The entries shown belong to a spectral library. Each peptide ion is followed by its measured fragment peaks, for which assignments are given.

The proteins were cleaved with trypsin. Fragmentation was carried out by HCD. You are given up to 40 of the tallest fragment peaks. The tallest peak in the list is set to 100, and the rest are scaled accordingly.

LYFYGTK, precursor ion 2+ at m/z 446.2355
110.071	8.7
120.081	24.0 immonium F
129.102	23.3 y1-H2O
130.086	12.5 y1-NH3
136.076	100.0 immonium Y
141.102	5.5
147.113	30.7 y1
175.119	6.7
199.181	75.6
200.140	5.0
221.093	3.9 int YG
227.175	8.0
228.134	5.3
233.165	3.8
248.161	9.9 y2
249.160	47.1 a2
260.197	8.3
277.154	8.7 b2
283.144	15.3 int YF-CO
287.171	3.7 y3-H2O
305.183	24.9 y3
311.139	8.8 int YF
317.219	12.3
368.163	4.6 int FYG
407.157	11.4
428.252	6.1
439.220	4.6
468.246	24.0 y4
469.260	4.5
480.284	17.9
492.247	8.8
520.242	5.2
591.319	3.9
597.308	4.6 y5-H2O
615.315	51.5 y5
665.331	3.7
666.347	97.5
777.401	5.6
778.380	30.9 y6
779.414	34.5
Probability correct: 0.99